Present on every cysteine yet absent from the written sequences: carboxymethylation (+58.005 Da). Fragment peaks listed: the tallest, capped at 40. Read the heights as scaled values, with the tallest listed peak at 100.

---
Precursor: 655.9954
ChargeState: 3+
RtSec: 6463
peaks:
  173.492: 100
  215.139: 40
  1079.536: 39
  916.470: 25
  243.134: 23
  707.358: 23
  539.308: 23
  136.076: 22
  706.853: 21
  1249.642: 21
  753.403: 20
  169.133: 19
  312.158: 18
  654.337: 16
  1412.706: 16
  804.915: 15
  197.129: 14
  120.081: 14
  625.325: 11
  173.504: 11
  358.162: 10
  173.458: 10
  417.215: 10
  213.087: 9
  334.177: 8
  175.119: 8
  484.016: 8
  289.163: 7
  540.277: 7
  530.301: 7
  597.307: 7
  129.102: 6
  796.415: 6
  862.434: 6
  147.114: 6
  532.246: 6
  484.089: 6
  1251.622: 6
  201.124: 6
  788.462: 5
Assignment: IEDPVYGIYYVDHINR
P(correct): 0.99
Modifications: none | Chemical formula: C91H132N22O27 | Calculated monoisotopic mass: 1964.9632 Da | Explained intensity: 70% | Cleavages seen: 11 of 15 | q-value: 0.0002 | Residues the ladder does not order: I1-E2, P4-V5, G7-I8, H13-I14
Matched peaks:
a2+: 215.139
y8+: 1079.536
y7+: 916.470
b2+: 243.134
y11++ isotope: 707.358
y4+: 539.308
Imm-Y: 136.076
y11++: 706.853
y10+: 1249.642
y6+: 753.403
internal-PV-CO: 169.133
internal-DPV: 312.158
y5+: 654.337
y11+: 1412.706
y13++: 804.915
internal-PV: 197.129
y10++: 625.325
b3+: 358.162
internal-PVYG: 417.215
internal-DP: 213.087
internal-YGI: 334.177
y1+: 175.119
y2+: 289.163
y8++: 540.277
internal-PVYGI: 530.301
y13-NH3++: 796.415
y14++: 862.434

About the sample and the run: Source species: Homo sapiens. The sample: material: immortalized podocytes, streptavidin pulldown; treatment: BioID bait Rac1; genotype: nucleotide-free mutant. The digest was prepared with trypsin. Measured on Orbitrap Fusion.